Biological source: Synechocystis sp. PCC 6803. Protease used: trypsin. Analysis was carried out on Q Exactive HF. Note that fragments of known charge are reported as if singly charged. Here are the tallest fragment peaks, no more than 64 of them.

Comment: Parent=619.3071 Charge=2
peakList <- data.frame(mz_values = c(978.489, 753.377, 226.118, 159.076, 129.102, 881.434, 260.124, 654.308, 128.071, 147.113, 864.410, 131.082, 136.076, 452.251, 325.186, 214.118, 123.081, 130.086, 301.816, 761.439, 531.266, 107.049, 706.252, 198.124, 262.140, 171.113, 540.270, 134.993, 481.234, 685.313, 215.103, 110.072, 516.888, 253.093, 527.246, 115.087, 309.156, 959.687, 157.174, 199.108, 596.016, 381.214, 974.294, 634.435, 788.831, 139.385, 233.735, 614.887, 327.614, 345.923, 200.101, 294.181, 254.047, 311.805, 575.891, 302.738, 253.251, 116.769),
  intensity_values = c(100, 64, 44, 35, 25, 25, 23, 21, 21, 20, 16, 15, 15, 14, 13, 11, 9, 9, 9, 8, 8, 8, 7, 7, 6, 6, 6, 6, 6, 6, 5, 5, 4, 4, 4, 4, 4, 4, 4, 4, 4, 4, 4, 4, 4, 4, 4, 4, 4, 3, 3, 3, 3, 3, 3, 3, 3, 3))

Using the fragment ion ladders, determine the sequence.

At charge 2+, a precursor m/z of 619.3071 gives a neutral mass of 1236.600 Da.

y series, read from the C-terminus, starting from water plus a proton (19.018):
y1 147.113: +128.095 = K
y2 294.181: +147.068 = F
y3 381.214: +87.033 = S
y4 452.251: +71.037 = A
y6 654.308: +202.057 = a mass that would fit D + S
y7 753.377: +99.069 = V
y8 881.434: +128.057 = Q
y9 978.489: +97.055 = P
From: last y ion; to: whole peptide (MH+); difference: 259.12 = a mass that would fit C + R, or K + M, or M + Q

Here is the b series, read from the N-terminus and starting from a proton (1.007):
b2 159.076: +158.069 = a mass that would fit A + S, or G + T
b3 260.124: +101.048 = T

Combined: <gap 158.069>TPQV<gap 202.057>ASFK. These steps give only the mass of each gap.

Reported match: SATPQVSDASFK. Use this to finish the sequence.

SA weighs 158.069, for the gap of 158.069.
SD weighs 202.059, for the gap of 202.057.
Whole peptide: calculated 1236.599 Da, measured 1236.600.

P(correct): 0.99
Peak identities:
147.113 y1
294.181 y2
381.214 y3
452.251 y4
654.308 y6
753.377 y7
881.434 y8
978.489 y9
540.270 y10^2
159.076 b2
260.124 b3
129.102 y1-18
130.086 y1-17
864.410 y8-17
481.234 y9-17^2
531.266 y10-18^2
131.082 a2
171.113 int TP-28
198.124 int PQ-28
199.108 int TP
226.118 int PQ
325.186 int PQV
527.246 int PQVSD